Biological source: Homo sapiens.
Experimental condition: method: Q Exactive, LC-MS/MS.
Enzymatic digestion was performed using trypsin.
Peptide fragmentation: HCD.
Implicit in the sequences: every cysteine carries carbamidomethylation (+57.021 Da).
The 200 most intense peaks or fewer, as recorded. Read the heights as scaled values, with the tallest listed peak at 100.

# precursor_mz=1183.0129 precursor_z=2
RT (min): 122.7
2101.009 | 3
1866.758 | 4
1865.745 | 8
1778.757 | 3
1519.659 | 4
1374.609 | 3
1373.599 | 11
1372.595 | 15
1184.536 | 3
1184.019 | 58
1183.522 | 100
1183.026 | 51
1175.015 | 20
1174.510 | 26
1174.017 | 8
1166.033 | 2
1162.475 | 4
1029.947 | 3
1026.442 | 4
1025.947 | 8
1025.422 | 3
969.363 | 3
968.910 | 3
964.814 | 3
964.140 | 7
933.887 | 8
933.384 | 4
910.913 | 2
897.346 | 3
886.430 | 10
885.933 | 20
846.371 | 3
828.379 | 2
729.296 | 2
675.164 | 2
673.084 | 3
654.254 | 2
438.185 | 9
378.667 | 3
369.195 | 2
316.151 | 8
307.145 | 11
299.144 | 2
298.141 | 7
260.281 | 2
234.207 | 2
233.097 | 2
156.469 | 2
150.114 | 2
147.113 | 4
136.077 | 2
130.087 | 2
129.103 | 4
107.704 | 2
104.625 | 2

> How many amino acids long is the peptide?
It has 20 residues.

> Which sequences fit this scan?
- ESVLAGCEFPLHQENSEMCK (very high, 99%)

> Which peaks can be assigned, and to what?
ion	m/z
y1-H2O	129.10
y1-NH3	130.09
y1	147.11
b3-H2O	298.14
b3-H2O M+1	299.14
y2	307.15
b3	316.15
y3	438.19
y5	654.25
b8	846.37
y7	897.35
y15++	933.38
y15++ M+1	933.89
y16++	968.91
y8	1025.42
b18++	1029.95
y9	1162.48
parent-H2O++	1174.02
parent-NH3++	1174.51
parent-NH3++ M+1	1175.02
parent++	1183.03
parent++ M+1	1183.52
parent++ M+2	1184.02
y11	1372.60
y11 M+1	1373.60
y11 M+2	1374.61
y12	1519.66
y15	1865.75
y15 M+1	1866.76

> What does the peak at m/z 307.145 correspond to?
The peak at m/z 307.145 comes from y2, that is, the last 2 residues (CK), charge 1+.

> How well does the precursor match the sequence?
By calculation the m/z is 1183.0165, which means an error of -3.0 ppm.

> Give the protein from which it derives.
Microsomal triglyceride transfer protein large subunit (MTTP, P55157), residues 860 to 879.